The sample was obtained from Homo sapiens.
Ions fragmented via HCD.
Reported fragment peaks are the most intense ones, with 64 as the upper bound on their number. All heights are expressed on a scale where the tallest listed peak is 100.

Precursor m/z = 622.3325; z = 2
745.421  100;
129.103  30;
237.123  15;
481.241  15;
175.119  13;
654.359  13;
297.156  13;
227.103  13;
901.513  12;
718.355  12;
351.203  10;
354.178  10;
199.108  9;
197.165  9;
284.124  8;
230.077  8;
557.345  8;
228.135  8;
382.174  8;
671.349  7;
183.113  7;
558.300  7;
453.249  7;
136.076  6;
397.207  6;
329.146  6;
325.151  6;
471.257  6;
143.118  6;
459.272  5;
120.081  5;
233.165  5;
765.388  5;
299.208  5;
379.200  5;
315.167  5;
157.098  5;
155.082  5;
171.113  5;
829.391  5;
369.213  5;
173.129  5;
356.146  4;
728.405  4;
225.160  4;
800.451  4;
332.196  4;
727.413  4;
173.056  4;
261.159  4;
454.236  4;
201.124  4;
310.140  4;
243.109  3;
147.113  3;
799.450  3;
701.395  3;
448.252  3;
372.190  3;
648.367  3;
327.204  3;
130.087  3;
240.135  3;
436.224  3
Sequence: GDGLGVPTVTATR
Chance of being right: 0.90
Mods: none
Formula: C52H90N16O19
Error: -5.1 ppm
Organism: Homo sapiens
Measured neutral mass: 1242.650 Da
Order not fixed by the main ion series: G1-D2, G5-V6, T8-V9, T10-T12
Fragment assignments: 175.119 (y1), 448.252 (y4), 648.367 (y6), 745.421 (y7), 901.513 (y9), 173.056 (b2), 230.077 (b3), 727.413 (y7-H2O), 325.151 (b4-H2O), 382.174 (b5-H2O), 481.241 (b6-H2O), 228.135 (GLG internal), 327.204 (GLGV internal)